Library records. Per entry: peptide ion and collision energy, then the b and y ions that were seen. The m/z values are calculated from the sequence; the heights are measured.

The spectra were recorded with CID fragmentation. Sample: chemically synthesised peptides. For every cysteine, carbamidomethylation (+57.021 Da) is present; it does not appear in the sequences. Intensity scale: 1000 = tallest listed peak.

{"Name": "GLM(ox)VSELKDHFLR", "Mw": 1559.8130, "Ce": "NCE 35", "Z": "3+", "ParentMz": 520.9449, "ms2": {"695.861": [1000, "y11++"], "464.772": [520, "y7++"], "622.343": [350, "y10++"], "572.330": [280, "y4"], "495.252": [210, "b9++"], "318.148": [80, "b3"], "687.357": [80, "y5"], "435.271": [40, "y3"], "563.782": [40, "b10++"], "171.113": [30, "b2"], "286.669": [30, "y4++"], "408.230": [20, "y6++"], "417.217": [20, "b4"], "504.249": [20, "b5"], "529.293": [20, "y8++"], "288.203": [10, "y2"], "437.739": [10, "b8++"]}}

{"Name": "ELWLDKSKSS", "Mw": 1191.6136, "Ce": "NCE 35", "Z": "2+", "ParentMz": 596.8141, "ms2": {"475.751": [1000, "y8++"], "544.293": [941, "b9++"], "651.331": [706, "y6"], "764.415": [706, "y7"], "536.304": [588, "y5"], "950.494": [412, "y8"], "500.777": [353, "b8++"], "429.213": [294, "b3"], "532.293": [294, "y9++"], "1000.546": [294, "b8"], "408.209": [177, "y4"], "193.082": [118, "y2"], "243.134": [118, "b2"], "382.711": [118, "y7++"], "542.297": [118, "b4"], "657.324": [118, "b5"], "872.451": [118, "b7"]}}

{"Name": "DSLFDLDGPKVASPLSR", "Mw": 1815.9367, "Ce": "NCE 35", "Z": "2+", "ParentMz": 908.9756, "ms2": {"1011.595": [1000, "y10"], "851.462": [520, "y16++"], "630.357": [300, "y6"], "1126.621": [230, "y11"], "806.357": [170, "b7"], "559.320": [150, "y5"], "729.425": [150, "y7"], "1187.594": [140, "b11"], "620.356": [130, "y12++"], "954.573": [120, "y9"], "472.288": [100, "y4"], "506.301": [90, "y10++"], "677.870": [90, "y13++"], "691.330": [90, "b6"], "751.404": [70, "y14++"], "1239.706": [70, "y12"], "1354.733": [70, "y13"], "673.335": [60, "b13++"], "857.520": [50, "y8"], "316.150": [40, "b3"], "578.246": [40, "b5"], "629.819": [40, "b12++"], "1258.631": [40, "b12"], "463.219": [30, "b4"], "1345.663": [30, "b13"], "563.814": [20, "y11++"], "778.404": [20, "b15++"], "807.946": [20, "y15++"], "1088.526": [20, "b10"], "429.264": [10, "y8++"], "477.790": [10, "y9++"], "863.378": [10, "b8"], "1501.801": [10, "y14"], "1555.800": [10, "b15"], "1642.832": [10, "b16"]}}

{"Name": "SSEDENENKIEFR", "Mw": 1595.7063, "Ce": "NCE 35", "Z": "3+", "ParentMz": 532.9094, "ms2": {"711.828": [1000, "y11++"], "647.307": [230, "y10++"], "755.344": [110, "y12++"], "589.794": [80, "y9++"], "451.230": [60, "y3"], "175.071": [50, "b2"], "322.187": [50, "y2"], "525.272": [50, "y8++"], "403.730": [40, "y6++"], "564.314": [40, "y4"], "468.251": [30, "y7++"], "517.207": [30, "b9++"], "638.270": [20, "b11++"], "419.141": [10, "b4"]}}

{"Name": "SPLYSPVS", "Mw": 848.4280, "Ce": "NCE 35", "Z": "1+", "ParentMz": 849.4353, "ms2": {"548.271": [1000, "b5"], "744.393": [700, "b7"], "389.203": [230, "y4"], "461.239": [200, "b4"], "302.171": [140, "y3"], "552.266": [110, "y5"], "298.176": [70, "b3"], "645.324": [40, "b6"], "665.350": [30, "y6"], "762.403": [30, "y7"]}}

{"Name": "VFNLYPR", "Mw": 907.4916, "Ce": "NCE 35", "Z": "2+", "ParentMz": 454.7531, "ms2": {"662.362": [1000, "y5"], "435.235": [450, "y3"], "247.144": [310, "b2"], "548.319": [220, "y4"], "361.187": [210, "b3"], "272.172": [180, "y2"], "474.271": [180, "b4"], "637.334": [90, "b5"], "405.219": [50, "y6++"], "809.430": [50, "y6"], "331.685": [30, "y5++"], "175.119": [10, "y1"]}}

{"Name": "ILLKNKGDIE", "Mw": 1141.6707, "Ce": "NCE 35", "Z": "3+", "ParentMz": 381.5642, "ms2": {"458.759": [1000, "y8++"], "498.316": [570, "b9++"], "515.301": [510, "y9++"], "227.175": [210, "b2"], "441.774": [160, "b8++"], "148.060": [100, "y1"], "261.145": [20, "y2"], "433.193": [20, "y4"], "340.259": [10, "b3"], "402.217": [10, "y7++"], "882.541": [10, "b8"]}}

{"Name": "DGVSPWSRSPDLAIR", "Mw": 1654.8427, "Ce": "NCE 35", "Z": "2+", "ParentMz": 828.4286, "ms2": {"771.436": [1000, "y7"], "472.324": [270, "y4"], "1184.533": [210, "b11"], "1069.506": [80, "b10"], "684.404": [40, "y6"], "1481.738": [30, "b14"], "649.354": [20, "y11++"], "885.421": [20, "b8"], "1368.654": [20, "b13"], "692.870": [10, "y12++"]}}

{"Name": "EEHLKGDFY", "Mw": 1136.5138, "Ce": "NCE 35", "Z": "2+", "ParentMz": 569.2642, "ms2": {"478.727": [1000, "b8++"], "440.222": [367, "y7++"], "956.447": [163, "b8"], "182.081": [122, "y1"], "629.293": [122, "y5"], "742.377": [122, "y6"], "329.150": [102, "y2"], "809.379": [102, "b7"], "396.151": [61, "b3"], "504.743": [61, "y8++"], "509.235": [41, "b4"], "879.436": [41, "y7"], "694.352": [20, "b6"]}}

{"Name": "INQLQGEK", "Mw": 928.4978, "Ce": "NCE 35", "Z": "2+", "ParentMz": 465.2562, "ms2": {"702.378": [1000, "y6"], "333.177": [530, "y3"], "574.320": [530, "y5"], "816.421": [400, "y7"], "228.134": [360, "b2"], "356.193": [270, "b3"], "408.714": [270, "y7++"], "597.336": [130, "b5"], "783.400": [120, "b7"], "147.113": [80, "y1"], "351.693": [60, "y6++"], "276.155": [40, "y2"], "469.277": [20, "b4"], "654.357": [20, "b6"]}}

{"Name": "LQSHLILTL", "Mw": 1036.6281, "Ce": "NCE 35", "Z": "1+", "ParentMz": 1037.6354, "ms2": {"805.493": [1000, "b7"], "692.409": [870, "b6"], "906.541": [720, "b8"], "579.325": [360, "b5"], "796.493": [90, "y7"], "466.241": [50, "b4"], "709.461": [50, "y6"], "346.234": [20, "y3"], "924.551": [20, "y8"]}}